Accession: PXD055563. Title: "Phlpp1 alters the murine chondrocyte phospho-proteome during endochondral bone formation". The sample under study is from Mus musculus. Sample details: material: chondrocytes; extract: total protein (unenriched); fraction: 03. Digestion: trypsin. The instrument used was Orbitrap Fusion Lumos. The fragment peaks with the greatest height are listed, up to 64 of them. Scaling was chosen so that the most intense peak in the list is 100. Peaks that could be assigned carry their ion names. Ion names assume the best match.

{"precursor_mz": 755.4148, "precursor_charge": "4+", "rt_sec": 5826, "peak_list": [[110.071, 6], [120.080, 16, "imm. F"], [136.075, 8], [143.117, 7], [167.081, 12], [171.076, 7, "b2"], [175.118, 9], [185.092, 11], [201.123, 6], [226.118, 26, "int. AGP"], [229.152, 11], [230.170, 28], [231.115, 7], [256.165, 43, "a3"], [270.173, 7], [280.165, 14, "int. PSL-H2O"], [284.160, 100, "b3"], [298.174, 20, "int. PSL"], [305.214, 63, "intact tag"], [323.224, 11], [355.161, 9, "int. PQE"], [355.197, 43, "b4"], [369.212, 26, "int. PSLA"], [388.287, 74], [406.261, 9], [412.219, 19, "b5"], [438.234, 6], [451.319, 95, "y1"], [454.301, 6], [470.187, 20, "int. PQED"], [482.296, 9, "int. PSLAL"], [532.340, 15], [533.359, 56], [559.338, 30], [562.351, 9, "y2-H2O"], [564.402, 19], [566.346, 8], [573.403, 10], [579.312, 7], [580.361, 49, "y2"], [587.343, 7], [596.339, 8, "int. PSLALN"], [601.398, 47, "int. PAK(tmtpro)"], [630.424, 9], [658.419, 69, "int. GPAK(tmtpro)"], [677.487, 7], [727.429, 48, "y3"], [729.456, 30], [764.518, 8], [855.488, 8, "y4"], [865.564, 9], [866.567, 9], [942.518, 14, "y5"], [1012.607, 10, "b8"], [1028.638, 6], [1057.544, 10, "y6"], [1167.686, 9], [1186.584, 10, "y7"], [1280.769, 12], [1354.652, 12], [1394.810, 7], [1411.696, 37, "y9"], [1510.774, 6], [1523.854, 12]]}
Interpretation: (ac)-AGLAGPAK(tmtpro)PSLALNPQEDSQFEK(tmtpro)
Est. probability: 99%
Modified residues: acetylation on the N-terminus, a TMTpro tag on K8 and a TMTpro tag on K23
Calculated mass: 3017.6319 Da
Share of listed intensity explained: 62%
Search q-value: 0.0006
Protein: MKI67 FHA domain-interacting nucleolar phosphoprotein (Nifk, Q91VE6)
Location: 2-24
Order taken from the database: A1-G2, P6-K8, P9-N14, P15-Q16